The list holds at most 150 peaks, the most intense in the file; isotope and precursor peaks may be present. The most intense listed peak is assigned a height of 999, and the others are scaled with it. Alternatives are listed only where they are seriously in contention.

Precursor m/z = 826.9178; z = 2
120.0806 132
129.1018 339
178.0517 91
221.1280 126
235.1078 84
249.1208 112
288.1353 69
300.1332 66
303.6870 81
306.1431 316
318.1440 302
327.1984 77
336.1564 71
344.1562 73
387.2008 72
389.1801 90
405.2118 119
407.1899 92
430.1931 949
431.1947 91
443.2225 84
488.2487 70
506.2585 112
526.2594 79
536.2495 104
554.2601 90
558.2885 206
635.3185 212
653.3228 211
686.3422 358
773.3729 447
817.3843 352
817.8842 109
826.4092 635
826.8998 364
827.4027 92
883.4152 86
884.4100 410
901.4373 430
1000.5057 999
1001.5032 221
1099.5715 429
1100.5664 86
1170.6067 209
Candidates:
1. FTSFAVVQSGAKPGAGE (0.99)
Mods: none; Theoretical neutral mass: 1651.8206 Da; Precursor error: +0.3 ppm; Source protein: Aminopeptidase N (RAM_34975, A0A9R0P384); Location: 471-487; Species: Amycolatopsis mediterranei; Observed mass: 1651.821 Da; Termini: one end was not made by the enzyme; Order taken from the database: F1-T2, G10-A11, P13-E17
Explained peaks: 430.19 -> y5 | 558.29 -> y6 | 686.34 -> y8 | 773.37 -> y9 | 901.44 -> y10 | 1000.51 -> y11 | 1099.57 -> y12 | 1170.61 -> y13 | 249.12 -> b2 | 336.16 -> b3 | 554.26 -> b5 | 653.32 -> b6 | 883.42 -> y10-H2O | 884.41 -> y10-NH3 | 318.14 -> b3-H2O | 536.25 -> b5-H2O | 635.32 -> b6-H2O | 221.13 -> a2 | 235.11 -> int(SF) | 288.14 -> int(SFA-H2O) | 306.14 -> int(SFA) | 344.16 -> int(QSGA) | 405.21 -> int(SFAV) | 407.19 -> int(TSFA) | 120.08 -> imm F | 431.19 -> y5 13C | 1001.50 -> y11 13C | 1100.57 -> y12 13C

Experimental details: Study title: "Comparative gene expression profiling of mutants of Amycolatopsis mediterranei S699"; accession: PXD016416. organism=Amycolatopsis mediterranei S699. Experimental condition: material: cells. Proteins were subjected to digestion with trypsin. The data come from Q Exactive.